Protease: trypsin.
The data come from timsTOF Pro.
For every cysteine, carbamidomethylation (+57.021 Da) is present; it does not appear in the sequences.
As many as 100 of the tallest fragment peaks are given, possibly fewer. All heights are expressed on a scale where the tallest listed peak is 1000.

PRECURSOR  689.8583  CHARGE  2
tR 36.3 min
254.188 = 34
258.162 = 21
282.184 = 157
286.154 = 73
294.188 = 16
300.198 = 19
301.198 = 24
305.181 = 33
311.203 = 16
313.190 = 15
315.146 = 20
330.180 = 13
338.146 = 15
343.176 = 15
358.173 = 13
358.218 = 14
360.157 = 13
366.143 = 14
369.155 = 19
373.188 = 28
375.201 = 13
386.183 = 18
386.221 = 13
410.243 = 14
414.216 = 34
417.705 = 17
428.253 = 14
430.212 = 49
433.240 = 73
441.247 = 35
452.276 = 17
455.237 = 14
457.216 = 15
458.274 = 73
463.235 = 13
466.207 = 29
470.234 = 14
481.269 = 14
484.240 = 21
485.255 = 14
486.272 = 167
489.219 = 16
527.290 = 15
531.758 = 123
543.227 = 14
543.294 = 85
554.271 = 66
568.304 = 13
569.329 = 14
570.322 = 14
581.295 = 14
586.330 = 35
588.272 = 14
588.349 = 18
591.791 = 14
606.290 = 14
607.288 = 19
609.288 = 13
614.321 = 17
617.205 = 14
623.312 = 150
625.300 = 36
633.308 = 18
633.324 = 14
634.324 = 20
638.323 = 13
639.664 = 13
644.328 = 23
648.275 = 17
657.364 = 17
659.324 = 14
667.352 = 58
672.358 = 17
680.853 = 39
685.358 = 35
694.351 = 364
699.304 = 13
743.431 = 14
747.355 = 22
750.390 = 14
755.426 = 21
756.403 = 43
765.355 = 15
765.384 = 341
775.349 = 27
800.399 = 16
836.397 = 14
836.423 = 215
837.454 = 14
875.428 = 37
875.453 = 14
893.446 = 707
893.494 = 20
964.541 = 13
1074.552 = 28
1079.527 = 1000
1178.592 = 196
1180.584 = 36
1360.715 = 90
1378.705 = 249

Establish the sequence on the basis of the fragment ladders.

For precursor m/z 689.8583 and charge 2+: neutral mass 1377.702 Da.

y ladder from the C-terminus, baseline water + proton = 19.018:
y? 305.181: +286.163 = residues left unassigned
y? 433.240: +128.059 = Q
y? 623.312: +190.072 = W(+3.99)
y? 694.351: +71.039 = A
y? 765.384: +71.033 = A
y? 836.423: +71.039 = A
y? 893.446: +57.023 = G
y? 1079.527: +186.081 = W
y? 1178.592: +99.065 = V
Mass difference, last y ion to MH+: 200.12 = a gap (could be L/I + S, or T + V, in either order)

We read the b series from the N-terminus, starting from a proton (1.007):
b? 486.272: +485.265 = residues left unassigned
b? 543.294: +57.022 = G
b? 614.321: +71.027 = A
b? 685.358: +71.037 = A
b? 756.403: +71.045 = A
b? 1074.552: +318.149 = residues left unassigned
How far from the last b ion to MH+ minus water? 286.15 = residues left unassigned

These steps get as far as {200.12}VWGAAAW[Trp->Kynurenin]Q{286.163}, leaving the gaps open.

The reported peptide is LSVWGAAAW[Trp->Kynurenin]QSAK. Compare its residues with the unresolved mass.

Gap 200.12 -> LS (200.116)
Gap 286.163 -> SAK (286.164)
Calculated mass 1377.704 Da; observed 1377.702 Da.

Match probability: 90%
Fragment matches:
ion	m/z
y10	1079.527
y9	893.446
y6	694.351
y7	765.384
parent	1378.705
y8	836.423
y11	1178.592
b4	486.272
b3-H2O	282.184
y5	623.312
y10-NH3++	531.758
b5	543.294
a4	458.274
int VW	286.154
y4	433.240
b7-H2O	667.352
b8	756.403
parent-H2O++	680.853
y9-H2O	875.428
b7	685.358
a6	586.330
int VWGA	414.216
y3	305.181
b10	1074.552
int SVW	373.188
int VW-CO	258.162
int WGA	315.146
int WGAA	386.183
b6	614.321
int VWG	343.176
y11-NH3++	581.295
y5-NH3	606.290
y12++	633.324